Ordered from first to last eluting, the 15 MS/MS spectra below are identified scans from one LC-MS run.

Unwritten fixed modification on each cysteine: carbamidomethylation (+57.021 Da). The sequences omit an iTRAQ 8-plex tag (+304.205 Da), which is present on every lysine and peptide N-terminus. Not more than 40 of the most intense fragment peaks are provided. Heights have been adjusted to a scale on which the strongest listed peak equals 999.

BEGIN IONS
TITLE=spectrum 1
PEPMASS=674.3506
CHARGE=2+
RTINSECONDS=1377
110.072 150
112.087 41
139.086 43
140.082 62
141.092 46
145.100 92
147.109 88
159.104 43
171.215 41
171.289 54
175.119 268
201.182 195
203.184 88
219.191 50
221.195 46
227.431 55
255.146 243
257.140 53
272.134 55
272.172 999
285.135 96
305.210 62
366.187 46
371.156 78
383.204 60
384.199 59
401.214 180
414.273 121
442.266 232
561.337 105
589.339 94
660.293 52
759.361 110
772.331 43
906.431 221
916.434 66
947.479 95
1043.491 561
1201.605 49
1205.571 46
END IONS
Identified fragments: imm. H at 110.072; imm. R-NH3 at 112.087; y1+ at 175.119; y2-NH3+ at 255.146; y2+ at 272.172; cleaved tag at 305.210; y3-H2O+ at 383.204; y3+ at 401.214; a1+ at 414.273; b1+ at 442.266; b2+ at 589.339; y6+ at 660.293; y7+ at 759.361; y8+ at 906.431; b6+ at 947.479
Candidate: HFVSGDEPR (99%)
Mods: only the fixed ones
Molecular formula: C52[13C]7H90N17[15N]O18

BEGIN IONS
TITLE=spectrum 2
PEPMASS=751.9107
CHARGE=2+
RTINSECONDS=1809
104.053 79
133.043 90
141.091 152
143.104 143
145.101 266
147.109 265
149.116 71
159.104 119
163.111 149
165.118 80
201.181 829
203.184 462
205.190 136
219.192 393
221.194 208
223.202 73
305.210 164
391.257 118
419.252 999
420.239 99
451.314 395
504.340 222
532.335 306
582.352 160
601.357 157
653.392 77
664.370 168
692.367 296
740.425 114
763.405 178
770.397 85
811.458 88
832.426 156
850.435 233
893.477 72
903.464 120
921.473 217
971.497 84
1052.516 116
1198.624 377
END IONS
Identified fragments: imm. M at 104.053; imm. C(cam) at 133.043; cleaved tag at 305.210; a1+ at 391.257; b1+ at 419.252; y1+ at 451.314; a2+ at 504.340; b2+ at 532.335; y2+ at 582.352; y3+ at 653.392; a3+ at 664.370; b3+ at 692.367; y4+ at 740.425; b4+ at 763.405; y5+ at 811.458; b5-H2O+ at 832.426; b5+ at 850.435; a6+ at 893.477; b6-H2O+ at 903.464; b6+ at 921.473; y6+ at 971.497; b7+ at 1052.516
Candidate: NLCASAMK (99%)
Mods: only the fixed ones
Molecular formula: C49[13C]14H111N17[15N]2O18S2

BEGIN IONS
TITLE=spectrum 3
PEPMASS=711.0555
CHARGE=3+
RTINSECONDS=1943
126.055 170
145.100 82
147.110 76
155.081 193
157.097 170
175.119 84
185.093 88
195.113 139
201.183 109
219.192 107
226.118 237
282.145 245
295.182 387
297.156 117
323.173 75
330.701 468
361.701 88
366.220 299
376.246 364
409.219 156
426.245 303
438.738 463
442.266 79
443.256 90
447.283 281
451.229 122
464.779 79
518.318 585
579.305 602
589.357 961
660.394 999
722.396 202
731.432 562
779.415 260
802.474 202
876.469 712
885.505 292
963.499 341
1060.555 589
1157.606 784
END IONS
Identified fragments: PG internal at 155.081; PS-CO internal at 157.097; y1+ at 175.119; PS internal at 185.093; PP internal at 195.113; QP internal at 226.118; PPS internal at 282.145; PAQ internal at 297.156; PGPA internal at 323.173; y7++ at 361.701; b1+ at 376.246; y4-NH3+ at 409.219; y4+ at 426.245; y9++ at 438.738; b2+ at 447.283; PGPAQ internal at 451.229; b3+ at 518.318; y12++ at 579.305; b4+ at 589.357; b5+ at 660.394; y7+ at 722.396; b6+ at 731.432; y8+ at 779.415; b7+ at 802.474; y9+ at 876.469; b8-H2O+ at 885.505; y10+ at 963.499; y11+ at 1060.555; y12+ at 1157.606
Candidate: AAAAAAATAPPSPGPAQPGPR (99%)
Mods: only the fixed ones
Molecular formula: C86[13C]7H151N28[15N]O28

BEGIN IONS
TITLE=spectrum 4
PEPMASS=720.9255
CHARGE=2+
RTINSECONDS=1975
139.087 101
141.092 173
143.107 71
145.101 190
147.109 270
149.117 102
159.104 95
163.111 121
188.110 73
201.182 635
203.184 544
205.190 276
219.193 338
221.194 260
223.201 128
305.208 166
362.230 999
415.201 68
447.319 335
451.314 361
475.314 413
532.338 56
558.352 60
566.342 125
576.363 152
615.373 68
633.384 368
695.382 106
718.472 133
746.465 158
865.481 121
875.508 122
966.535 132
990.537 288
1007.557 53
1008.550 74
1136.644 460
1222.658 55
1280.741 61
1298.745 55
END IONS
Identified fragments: cleaved tag at 305.208; b1+ at 362.230; a2+ at 447.319; y1+ at 451.314; b2+ at 475.314; b3-H2O+ at 558.352; y2+ at 566.342; b3+ at 576.363; b4-H2O+ at 615.373; b4+ at 633.384; y3+ at 695.382; a5+ at 718.472; b5+ at 746.465; y5+ at 865.481; b6+ at 875.508; y6+ at 966.535; b7+ at 990.537
Candidate: GITGIEDK (99%)
Mods: only the fixed ones
Molecular formula: C49[13C]14H109N15[15N]2O20

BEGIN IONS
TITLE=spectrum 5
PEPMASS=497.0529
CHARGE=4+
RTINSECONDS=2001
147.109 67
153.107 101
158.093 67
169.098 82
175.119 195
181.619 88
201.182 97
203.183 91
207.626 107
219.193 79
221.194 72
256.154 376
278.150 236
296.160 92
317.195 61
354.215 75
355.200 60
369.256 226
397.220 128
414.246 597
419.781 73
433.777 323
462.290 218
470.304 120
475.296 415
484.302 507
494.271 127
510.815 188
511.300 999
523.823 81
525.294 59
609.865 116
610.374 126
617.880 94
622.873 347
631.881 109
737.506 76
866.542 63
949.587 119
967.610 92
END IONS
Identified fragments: y1-NH3+ at 158.093; PA internal at 169.098; y1+ at 175.119; y4++ at 207.626; y5++ at 256.154; TPP-H2O internal at 278.150; TPP internal at 296.160; y3+ at 317.195; b1++ at 369.256; y4-NH3+ at 397.220; y4+ at 414.246; b2++ at 433.777; b3-H2O++ at 475.296; b3++ at 484.302; y5-NH3+ at 494.271; y5+ at 511.300; b4-H2O++ at 523.823; y6+ at 610.374; b6-H2O++ at 622.873; b6++ at 631.881; b1+ at 737.506; b2+ at 866.542; b3-H2O+ at 949.587; b3+ at 967.610
Candidate: KETPPTLVPPAAR (99%)
Mods: only the fixed ones
Molecular formula: C76[13C]14H153N23[15N]2O24

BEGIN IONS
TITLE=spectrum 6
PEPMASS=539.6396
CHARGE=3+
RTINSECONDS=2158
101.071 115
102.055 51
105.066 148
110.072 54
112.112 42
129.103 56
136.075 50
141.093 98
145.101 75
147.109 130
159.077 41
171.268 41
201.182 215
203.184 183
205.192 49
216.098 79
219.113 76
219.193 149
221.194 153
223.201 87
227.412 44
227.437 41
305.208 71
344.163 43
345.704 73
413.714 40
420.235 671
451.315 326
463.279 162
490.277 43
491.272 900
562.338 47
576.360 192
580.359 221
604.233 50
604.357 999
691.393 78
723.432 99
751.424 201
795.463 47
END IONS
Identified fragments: imm. Q at 101.071; imm. E at 102.055; AS internal at 159.077; SQ internal at 216.098; FA internal at 219.113; cleaved tag at 305.208; y3-H2O++ at 345.704; b1+ at 420.235; y1+ at 451.315; a2+ at 463.279; b2+ at 491.272; y2-H2O+ at 562.338; a3+ at 576.360; y2+ at 580.359; b3+ at 604.357; y3-NH3+ at 691.393; a4+ at 723.432; b4+ at 751.424
Candidate: DALFASQEK (99%)
Mods: only the fixed ones
Molecular formula: C58[13C]14H117N17[15N]2O22

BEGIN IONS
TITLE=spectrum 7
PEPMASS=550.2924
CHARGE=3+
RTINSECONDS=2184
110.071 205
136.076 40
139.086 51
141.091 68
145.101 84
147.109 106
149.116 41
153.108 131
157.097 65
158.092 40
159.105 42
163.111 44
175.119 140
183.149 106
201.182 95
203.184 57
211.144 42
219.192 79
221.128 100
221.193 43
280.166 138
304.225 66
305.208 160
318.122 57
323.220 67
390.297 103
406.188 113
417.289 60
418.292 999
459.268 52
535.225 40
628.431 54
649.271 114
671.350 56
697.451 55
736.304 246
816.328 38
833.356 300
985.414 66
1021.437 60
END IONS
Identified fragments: y1-NH3+ at 158.092; y1+ at 175.119; PL-CO internal at 183.149; PL internal at 211.144; y2-NH3+ at 318.122; a1+ at 390.297; y3+ at 406.188; b1+ at 418.292; y4+ at 535.225; b3+ at 628.431; y5+ at 649.271; b4-H2O+ at 697.451; y6+ at 736.304; y7-NH3+ at 816.328; y7+ at 833.356; y9+ at 1021.437
Candidate: LPLSTPSNEACR (99%)
Mods: only the fixed ones
Molecular formula: C62[13C]7H117N20[15N]O23S

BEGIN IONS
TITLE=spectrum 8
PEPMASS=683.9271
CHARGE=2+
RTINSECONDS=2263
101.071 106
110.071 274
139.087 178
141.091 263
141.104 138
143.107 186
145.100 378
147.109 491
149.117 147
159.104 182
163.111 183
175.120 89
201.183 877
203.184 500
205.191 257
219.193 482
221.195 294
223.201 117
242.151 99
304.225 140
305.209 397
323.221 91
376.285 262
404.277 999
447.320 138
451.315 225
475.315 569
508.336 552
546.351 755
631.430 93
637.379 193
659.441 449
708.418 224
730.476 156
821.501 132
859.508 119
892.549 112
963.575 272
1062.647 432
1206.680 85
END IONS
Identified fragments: cleaved tag at 305.209; a1+ at 376.285; b1+ at 404.277; a2+ at 447.320; y1+ at 451.315; b2+ at 475.315; y2+ at 508.336; b3+ at 546.351; y3+ at 637.379; b4+ at 659.441; y4+ at 708.418; b5+ at 730.476; y5+ at 821.501; b6+ at 859.508; y6+ at 892.549; y7+ at 963.575
Candidate: VAALAEGK (99%)
Mods: only the fixed ones
Molecular formula: C47[13C]14H107N15[15N]2O17

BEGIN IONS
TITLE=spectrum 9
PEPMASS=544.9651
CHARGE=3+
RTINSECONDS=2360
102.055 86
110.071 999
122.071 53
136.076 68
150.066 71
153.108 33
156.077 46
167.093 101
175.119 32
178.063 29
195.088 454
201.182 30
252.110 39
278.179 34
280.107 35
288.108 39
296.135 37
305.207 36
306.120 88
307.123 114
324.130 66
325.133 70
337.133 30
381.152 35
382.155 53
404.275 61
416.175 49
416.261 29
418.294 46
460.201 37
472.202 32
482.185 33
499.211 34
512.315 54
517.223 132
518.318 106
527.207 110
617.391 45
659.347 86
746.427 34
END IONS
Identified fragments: imm. E at 102.055; y1+ at 175.119; y4+ at 416.261; b2+ at 518.318; b3+ at 617.391; y7+ at 659.347; b4+ at 746.427
Candidate: VNVEEVGGEALGR (90%)
Mods: only the fixed ones
Molecular formula: C62[13C]7H117N20[15N]O24

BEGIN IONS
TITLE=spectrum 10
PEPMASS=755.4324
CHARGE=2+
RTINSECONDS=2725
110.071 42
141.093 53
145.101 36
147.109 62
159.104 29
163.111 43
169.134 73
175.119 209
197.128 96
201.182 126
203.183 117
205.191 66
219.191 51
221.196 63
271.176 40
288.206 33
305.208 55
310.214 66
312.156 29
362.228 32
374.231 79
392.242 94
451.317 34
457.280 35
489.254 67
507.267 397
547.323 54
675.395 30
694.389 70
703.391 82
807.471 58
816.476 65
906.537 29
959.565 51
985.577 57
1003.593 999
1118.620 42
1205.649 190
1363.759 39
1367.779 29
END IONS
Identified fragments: PV-CO internal at 169.134; y1+ at 175.119; PV internal at 197.128; y2-NH3+ at 271.176; y2+ at 288.206; PVL internal at 310.214; DPV internal at 312.156; b1+ at 392.242; PVLF internal at 457.280; b2-H2O+ at 489.254; b2+ at 507.267; y5+ at 547.323; a4+ at 675.395; y6+ at 694.389; b4+ at 703.391; y7+ at 807.471; b5+ at 816.476; y8+ at 906.537; y9-H2O+ at 985.577; y9+ at 1003.593; y10+ at 1118.620
Candidate: SDPVLFASTIR (99%)
Mods: only the fixed ones
Molecular formula: C61[13C]7H112N17[15N]O20

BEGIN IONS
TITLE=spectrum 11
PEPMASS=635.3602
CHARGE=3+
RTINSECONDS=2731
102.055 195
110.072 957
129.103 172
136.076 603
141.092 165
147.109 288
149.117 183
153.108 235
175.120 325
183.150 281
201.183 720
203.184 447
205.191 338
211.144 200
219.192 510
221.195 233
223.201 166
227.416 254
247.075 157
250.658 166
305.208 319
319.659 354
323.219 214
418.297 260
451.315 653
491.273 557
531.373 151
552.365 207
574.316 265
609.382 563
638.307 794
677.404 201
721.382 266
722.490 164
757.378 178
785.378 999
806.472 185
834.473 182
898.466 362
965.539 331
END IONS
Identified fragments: imm. E at 102.055; cleaved tag at 305.208; y1+ at 451.315; b2+ at 491.273; y2+ at 552.365; y3+ at 609.382; b3+ at 638.307; b4-CH4SO+ at 721.382; a4+ at 757.378; b4+ at 785.378; b5+ at 898.466
Candidate: GEM(ox)FLVANLGTK (99%)
Mods: oxidation on M3
Molecular formula: C71[13C]14H142N20[15N]2O24S

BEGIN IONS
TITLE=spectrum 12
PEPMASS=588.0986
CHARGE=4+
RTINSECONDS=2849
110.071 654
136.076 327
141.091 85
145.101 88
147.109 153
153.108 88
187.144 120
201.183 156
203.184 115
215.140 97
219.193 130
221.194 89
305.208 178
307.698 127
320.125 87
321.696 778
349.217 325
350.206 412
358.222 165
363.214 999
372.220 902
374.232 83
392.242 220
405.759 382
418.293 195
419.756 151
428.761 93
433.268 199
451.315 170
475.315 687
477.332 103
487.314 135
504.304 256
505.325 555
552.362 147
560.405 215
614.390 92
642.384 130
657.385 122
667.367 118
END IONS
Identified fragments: imm. Y at 136.076; cleaved tag at 305.208; b1+ at 433.268; y1+ at 451.315; b2+ at 504.304; y2+ at 552.362; b6++ at 657.385; b3+ at 667.367
Candidate: QAYVDKLEELTK (90%)
Mods: only the fixed ones
Molecular formula: C85[13C]21H177N24[15N]3O31

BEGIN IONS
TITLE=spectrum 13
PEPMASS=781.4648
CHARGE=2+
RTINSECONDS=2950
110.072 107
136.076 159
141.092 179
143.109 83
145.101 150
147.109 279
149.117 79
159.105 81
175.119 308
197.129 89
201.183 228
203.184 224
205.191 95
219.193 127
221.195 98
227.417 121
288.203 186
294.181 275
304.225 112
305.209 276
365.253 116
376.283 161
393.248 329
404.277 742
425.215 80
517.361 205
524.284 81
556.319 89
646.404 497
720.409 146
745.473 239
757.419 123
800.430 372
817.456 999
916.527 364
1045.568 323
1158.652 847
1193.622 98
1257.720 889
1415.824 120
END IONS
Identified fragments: imm. Y at 136.076; y1+ at 175.119; VP internal at 197.129; VPP internal at 294.181; a1+ at 376.283; VPPV internal at 393.248; b1+ at 404.277; y3+ at 425.215; b2+ at 517.361; y4+ at 524.284; b3+ at 646.404; y6+ at 720.409; b4+ at 745.473; y7-NH3+ at 800.430; y7+ at 817.456; y8+ at 916.527; y9+ at 1045.568; y10+ at 1158.652
Candidate: VLEVPPVVYSR (99%)
Mods: only the fixed ones
Molecular formula: C66[13C]7H120N17[15N]O19

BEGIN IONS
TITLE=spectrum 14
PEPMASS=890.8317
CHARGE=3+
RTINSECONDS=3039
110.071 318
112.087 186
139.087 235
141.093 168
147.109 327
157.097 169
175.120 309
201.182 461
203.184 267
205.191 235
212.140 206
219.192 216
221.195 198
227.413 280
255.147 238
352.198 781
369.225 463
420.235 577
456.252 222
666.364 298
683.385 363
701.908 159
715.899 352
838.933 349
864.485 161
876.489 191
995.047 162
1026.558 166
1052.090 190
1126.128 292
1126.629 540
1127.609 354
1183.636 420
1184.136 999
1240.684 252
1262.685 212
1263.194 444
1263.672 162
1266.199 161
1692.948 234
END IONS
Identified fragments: imm. R-NH3 at 112.087; GV internal at 157.097; y1+ at 175.120; y2-NH3+ at 255.147; y3-NH3+ at 352.198; y3+ at 369.225; b1+ at 420.235; y4+ at 456.252; b10++ at 666.364; y6+ at 683.385; b11++ at 715.899; b14-H2O++ at 864.485; y9+ at 1026.558; y21++ at 1126.128; y21++ isotope at 1126.629; y10+ at 1127.609; y11+ at 1240.684; y16+ at 1692.948
Candidate: DTLTSRPAQGVITTLENISPPR (90%)
Mods: only the fixed ones
Molecular formula: C108[13C]7H196N33[15N]O38

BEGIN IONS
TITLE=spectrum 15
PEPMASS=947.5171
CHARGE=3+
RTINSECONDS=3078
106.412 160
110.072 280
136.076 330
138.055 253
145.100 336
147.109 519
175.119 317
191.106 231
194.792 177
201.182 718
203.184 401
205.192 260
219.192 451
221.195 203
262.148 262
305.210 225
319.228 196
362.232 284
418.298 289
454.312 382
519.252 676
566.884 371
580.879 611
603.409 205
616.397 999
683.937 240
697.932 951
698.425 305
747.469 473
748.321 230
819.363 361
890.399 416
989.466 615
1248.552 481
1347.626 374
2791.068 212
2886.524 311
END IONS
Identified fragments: imm. Y at 136.076; y1+ at 175.119; y2+ at 262.148; cleaved tag at 305.210; b1+ at 362.232; b3++ at 454.312; y5+ at 519.252; b6++ at 580.879; b7++ at 616.397; b8++ at 697.932; b9++ at 747.469; y7+ at 748.321; y8+ at 819.363; y9+ at 890.399; y10+ at 989.466; y12+ at 1248.552; y13+ at 1347.626
Candidate: GLKPGVAYVVCVVAANDAGESR (99%)
Mods: only the fixed ones
Molecular formula: C110[13C]14H206N34[15N]2O37S

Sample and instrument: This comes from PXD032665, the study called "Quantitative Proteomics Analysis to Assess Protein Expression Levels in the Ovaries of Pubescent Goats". Source species: Capra hircus. Protease: trypsin. The mass spectrometer was Q Exactive HF.